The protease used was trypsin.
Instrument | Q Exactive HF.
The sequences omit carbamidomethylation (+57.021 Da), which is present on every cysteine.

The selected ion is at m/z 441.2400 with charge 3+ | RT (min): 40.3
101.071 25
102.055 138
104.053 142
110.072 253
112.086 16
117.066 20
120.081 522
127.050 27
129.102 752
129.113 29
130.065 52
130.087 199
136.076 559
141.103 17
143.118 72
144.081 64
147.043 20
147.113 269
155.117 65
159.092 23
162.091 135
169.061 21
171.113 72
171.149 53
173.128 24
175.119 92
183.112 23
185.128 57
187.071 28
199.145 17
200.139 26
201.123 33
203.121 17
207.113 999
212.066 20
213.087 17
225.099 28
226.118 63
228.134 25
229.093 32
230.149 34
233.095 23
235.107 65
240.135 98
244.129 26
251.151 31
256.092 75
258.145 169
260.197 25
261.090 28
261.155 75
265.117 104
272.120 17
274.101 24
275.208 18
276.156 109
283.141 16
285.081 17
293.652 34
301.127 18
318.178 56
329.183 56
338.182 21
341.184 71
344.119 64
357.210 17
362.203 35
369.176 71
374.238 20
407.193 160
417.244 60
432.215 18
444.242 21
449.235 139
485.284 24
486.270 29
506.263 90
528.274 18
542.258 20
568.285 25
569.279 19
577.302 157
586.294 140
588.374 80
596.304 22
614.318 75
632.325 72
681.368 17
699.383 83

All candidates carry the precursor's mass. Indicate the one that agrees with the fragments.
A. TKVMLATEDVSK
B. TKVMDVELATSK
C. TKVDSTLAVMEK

Which one? C, TKVDSTLAVMEK. Match counts for b and y ions: 2 for A, 2 for B and 8 for C.

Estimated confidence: 99%
Fragment ions: 129.102: y1-H2O; 147.113: y1; 130.087: y1-NH3; 258.145: y2-H2O; 407.193: y3; 577.302: y5; 104.053: imm M; 102.055: imm E; 276.156: y2; 506.263: y4; 614.318: b6-H2O; 632.325: b6; 230.149: b2; 444.242: b4